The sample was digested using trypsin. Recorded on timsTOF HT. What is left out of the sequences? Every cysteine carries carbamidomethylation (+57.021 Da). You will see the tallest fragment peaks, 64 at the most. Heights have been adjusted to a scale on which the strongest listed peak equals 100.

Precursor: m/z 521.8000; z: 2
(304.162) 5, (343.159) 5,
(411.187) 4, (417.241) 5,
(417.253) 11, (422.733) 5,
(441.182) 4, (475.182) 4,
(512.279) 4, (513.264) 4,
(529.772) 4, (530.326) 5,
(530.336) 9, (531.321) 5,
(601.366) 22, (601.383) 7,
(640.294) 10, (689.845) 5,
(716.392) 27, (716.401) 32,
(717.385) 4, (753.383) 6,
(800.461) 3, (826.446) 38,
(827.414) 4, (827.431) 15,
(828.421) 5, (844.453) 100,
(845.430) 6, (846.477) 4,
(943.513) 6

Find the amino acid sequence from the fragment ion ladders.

The 2+ precursor ion, m/z 521.8000, has neutral mass 1041.585 Da.

y series, reading in from the C-terminus, initial value water plus a proton (19.018):
y2 304.162: +285.144 = a gap, perhaps E + R, or V + W
y3 417.241: +113.079 = L/I
y4 530.326: +113.085 = L/I
y5 601.366: +71.040 = A
y6 716.392: +115.026 = D
y7 844.453: +128.061 = Q
y8 943.513: +99.060 = V
From the last y ion up to MH+: 99.08 = V

These singly charged ions give only part of the sequence: VVQDALL<285.144>. L is written for L/I.

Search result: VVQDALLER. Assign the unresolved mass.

ER weighs 285.144, for the gap of 285.144.
Calculated mass 1041.582 Da; observed 1041.585 Da.

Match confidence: confident, 99%
Fragment annotation:
ion	m/z
y2	304.162
y3	417.241
y4	530.326
y5	601.366
y6	716.392
y7	844.453
y7++	422.733
y8	943.513
b5	513.264
y7-H2O	826.446
y7-NH3	827.431
internal-VQD	343.159